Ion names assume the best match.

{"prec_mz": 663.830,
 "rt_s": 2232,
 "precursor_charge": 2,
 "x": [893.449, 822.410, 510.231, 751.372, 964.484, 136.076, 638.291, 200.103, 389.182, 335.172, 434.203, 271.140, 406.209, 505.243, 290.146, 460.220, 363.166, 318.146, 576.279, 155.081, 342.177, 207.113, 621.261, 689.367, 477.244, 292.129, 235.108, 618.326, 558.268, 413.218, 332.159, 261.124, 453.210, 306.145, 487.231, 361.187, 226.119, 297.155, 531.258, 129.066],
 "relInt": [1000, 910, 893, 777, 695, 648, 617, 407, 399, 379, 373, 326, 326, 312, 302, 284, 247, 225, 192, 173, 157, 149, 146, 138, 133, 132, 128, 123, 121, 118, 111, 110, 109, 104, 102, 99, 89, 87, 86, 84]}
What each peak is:
ion	m/z
y2	290.146
y3	453.210
y4	510.231
y5	638.291
y6	751.372
y7	822.410
y8	893.449
y9	964.484
b2	129.066
b3	200.103
b4	363.166
b5	434.203
b6	505.243
b7	576.279
b8	689.367
y5-NH3	621.261
b6-H2O	487.231
b7-H2O	558.268
a4	335.172
a5	406.209
a6	477.244
internal AY-CO	207.113
internal AY	235.108
internal GAY	292.129
internal AYA	306.145
immonium Y	136.076
Peptide matches:
#1 AGAYAAALQGYRD	0.90
Calculated monoisotopic mass: 1325.6364 Da; Matched intensity: 80%; From protein: Sorting nexin-15 (SNX15, Q9NRS6); Residues: 285-297; Protein's organism: Homo sapiens; Residues the ladder does not order: A1-G2, R12-D13

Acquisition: organism=Homo sapiens. Ion dissociation was performed by HCD.